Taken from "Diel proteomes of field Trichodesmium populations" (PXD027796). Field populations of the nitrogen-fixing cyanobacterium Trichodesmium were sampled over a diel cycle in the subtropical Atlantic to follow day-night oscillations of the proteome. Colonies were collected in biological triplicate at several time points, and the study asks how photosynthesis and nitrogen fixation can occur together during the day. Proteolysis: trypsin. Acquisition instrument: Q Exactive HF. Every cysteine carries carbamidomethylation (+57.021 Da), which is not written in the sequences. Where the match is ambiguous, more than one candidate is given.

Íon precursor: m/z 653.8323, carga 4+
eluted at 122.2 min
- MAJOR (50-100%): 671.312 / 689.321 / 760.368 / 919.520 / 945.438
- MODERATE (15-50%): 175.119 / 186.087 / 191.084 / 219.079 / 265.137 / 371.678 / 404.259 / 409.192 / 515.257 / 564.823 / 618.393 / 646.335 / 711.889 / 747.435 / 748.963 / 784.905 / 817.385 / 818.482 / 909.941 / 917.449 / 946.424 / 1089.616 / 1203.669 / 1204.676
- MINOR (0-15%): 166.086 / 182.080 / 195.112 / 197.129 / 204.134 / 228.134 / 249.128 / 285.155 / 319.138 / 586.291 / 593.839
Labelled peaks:
175.119 y1
186.087 internal-GQ
191.084 internal-M(ox)A-CO
219.079 internal-M(ox)A
228.134 internal-QV
249.128 b5-H2O++
285.155 internal-GQV
319.138 internal-FNG
371.678 b8-H2O++
404.259 y3
409.192 b9++
515.257 b5
618.393 y5
671.312 b7-H2O
689.321 b7
747.435 y6
784.905 y14++
817.385 b9
917.449 a10
919.520 y8
945.438 b10
1089.616 y10
1203.669 y11
Possible peptides: {"RGETASSAGQVM(ox)AFNGLTAETLTKR": 0.99}
Mods: oxidation on M12 | Molecular formula: C108H182N34O39S | Mass error: -0.9 ppm | Neutral mass: 2611.300 Da | Order taken from the database: R1-A5, A8-G9, M12-F14, G16-L17, T18-A19, T21-L22, T23-K24